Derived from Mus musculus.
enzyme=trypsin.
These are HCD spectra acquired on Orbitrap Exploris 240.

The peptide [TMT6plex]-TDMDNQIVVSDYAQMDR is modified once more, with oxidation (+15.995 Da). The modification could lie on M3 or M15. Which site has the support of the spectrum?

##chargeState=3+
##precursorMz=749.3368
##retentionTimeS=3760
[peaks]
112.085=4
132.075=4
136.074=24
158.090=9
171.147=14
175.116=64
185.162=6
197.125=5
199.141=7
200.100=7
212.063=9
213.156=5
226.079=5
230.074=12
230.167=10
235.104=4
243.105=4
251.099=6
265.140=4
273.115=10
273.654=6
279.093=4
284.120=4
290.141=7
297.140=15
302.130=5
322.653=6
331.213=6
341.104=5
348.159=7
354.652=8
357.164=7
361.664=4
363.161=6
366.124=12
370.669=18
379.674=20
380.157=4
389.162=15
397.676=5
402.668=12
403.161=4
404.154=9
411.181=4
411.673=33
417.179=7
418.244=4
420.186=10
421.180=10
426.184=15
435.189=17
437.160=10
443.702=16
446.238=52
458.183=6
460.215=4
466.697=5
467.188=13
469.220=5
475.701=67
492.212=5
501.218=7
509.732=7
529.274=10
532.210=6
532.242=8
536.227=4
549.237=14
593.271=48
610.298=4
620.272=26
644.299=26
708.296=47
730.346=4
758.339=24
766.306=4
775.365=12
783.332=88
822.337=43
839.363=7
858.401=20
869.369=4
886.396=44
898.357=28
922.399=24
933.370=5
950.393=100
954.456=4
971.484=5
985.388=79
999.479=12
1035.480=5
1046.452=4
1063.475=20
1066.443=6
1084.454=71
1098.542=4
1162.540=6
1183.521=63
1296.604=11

Putting the modification on M3 matches y6 at 783.332, b6 at 950.393 and y8 at 985.388; putting it on M15 does not. [TMT6plex]-TDM[Oxidation]DNQIVVSDYAQMDR, with M3 as the site.

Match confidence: firm
Annotated peaks:
- y1, 175.116
- y2, 290.141
- y3, 421.180
- y4, 549.237
- y5, 620.272
- y6, 783.332
- y7, 898.357
- y8, 985.388
- y9, 1084.454
- y10, 1183.521
- y11, 1296.604
- b1, 331.213
- b2, 446.238
- b3, 593.271
- b4, 708.296
- b5, 822.337
- b6, 950.393
- b7, 1063.475
- b8, 1162.540
- y1-17, 158.090
- y2-17, 273.115
- y3-17, 404.154
- y4-17, 532.210
- y5-17^2, 302.130
- y6-17, 766.306
- y9-18, 1066.443
- b3-64, 529.274
- b4-64, 644.299
- b5-64, 758.339
- b6-64, 886.396
- b6-17, 933.370
- b7-64, 999.479
- b7-17, 1046.452
- b8-64, 1098.542
- a2, 418.244
- a6, 922.399
- a7, 1035.480
- int(VV-28), 171.147
- int(IV-28), 185.162
- int(VV), 199.141
- int(AQ), 200.100
- int(IV), 213.156
- int(DN), 230.074
- int(YA), 235.104
- int(NQ), 243.105
- int(DY-28), 251.099
- int(DY), 279.093
- int(YAQ), 363.161
- int(SDY), 366.124
- int(SDYA), 437.160
- imm(R-17), 112.085
- imm(Y), 136.074
- cleaved tag, 230.167